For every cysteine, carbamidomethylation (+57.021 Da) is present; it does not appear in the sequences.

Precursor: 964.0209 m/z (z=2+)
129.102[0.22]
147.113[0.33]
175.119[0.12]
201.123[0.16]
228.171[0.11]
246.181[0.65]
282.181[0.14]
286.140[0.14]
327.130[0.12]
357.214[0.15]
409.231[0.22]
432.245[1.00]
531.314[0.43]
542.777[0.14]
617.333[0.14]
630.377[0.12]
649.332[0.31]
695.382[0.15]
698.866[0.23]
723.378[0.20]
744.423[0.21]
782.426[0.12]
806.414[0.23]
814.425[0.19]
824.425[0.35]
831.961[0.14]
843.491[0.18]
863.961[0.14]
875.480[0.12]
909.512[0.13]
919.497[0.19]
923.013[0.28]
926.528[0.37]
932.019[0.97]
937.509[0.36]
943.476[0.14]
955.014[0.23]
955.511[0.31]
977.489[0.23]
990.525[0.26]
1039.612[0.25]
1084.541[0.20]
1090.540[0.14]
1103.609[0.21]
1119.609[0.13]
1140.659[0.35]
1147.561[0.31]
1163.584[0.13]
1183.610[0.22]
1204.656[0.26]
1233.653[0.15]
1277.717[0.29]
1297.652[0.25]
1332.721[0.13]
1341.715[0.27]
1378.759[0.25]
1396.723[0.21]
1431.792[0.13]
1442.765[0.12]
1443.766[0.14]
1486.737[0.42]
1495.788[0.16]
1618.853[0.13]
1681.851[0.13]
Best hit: LSVGQTHTIM[+15.9949]VNVVGEVK
Probability: 99%
Modifications: oxidation on M10
Elemental formula: C83H143N23O27S
Monoisotopic mass: 1926.0244 Da
Explained intensity: 84%
Observed mass: 1926.027 Da
Order taken from the database: L1-S2, G15-E16
Matched peaks: y1-H2O 129.102 | y1 147.113 | b2 201.123 | y2-H2O 228.171 | y2 246.181 | b3-H2O 282.181 | int(VGE) 286.140 | b4 357.214 | y4 432.245 | y5 531.314 | b10^2 542.777 | y6 630.377 | b12^2 649.332 | a7 695.382 | b13^2 698.866 | b7 723.378 | y7 744.423 | y15-CH4SO^2 782.426 | b8-H2O 806.414 | y15^2 814.425 | b8 824.425 | y16-CH4SO^2 831.961 | y8 843.491 | y16^2 863.961 | a9 909.512 | b9-H2O 919.497 | y9-CH4SO 926.528 | precursor-CH4SO^2 932.019 | b9 937.509 | precursor-H2O^2 955.014 | precursor-NH3^2 955.511 | y9 990.525 | y10-CH4SO 1039.612 | b10 1084.541 | y10 1103.609 | b11-CH4SO 1119.609 | y11-CH4SO 1140.659 | b11 1183.610 | y11 1204.656 | b12-CH4SO 1233.653 | y12-CH4SO 1277.717 | b12 1297.652 | b13-CH4SO 1332.721 | y12 1341.715 | y13-CH4SO 1378.759 | b13 1396.723 | b14-CH4SO 1431.792 | y13 1442.765 | y13+i 1443.766 | b14 1495.788 | b16 1681.851
Looks chimeric with: NPNDPELGFSAYNVPHR (2+), giving y1 175.119 | y3 409.231 | y8 943.476 | y9 1090.540 | y10 1147.561 | y13 1486.737

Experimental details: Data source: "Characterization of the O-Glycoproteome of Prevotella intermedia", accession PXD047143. Sample species: Prevotella intermedia ATCC 25611 = DSM 20706. Sample details: strain: ATCC 25611. Enzyme: trypsin. Instrument | Orbitrap Fusion Lumos.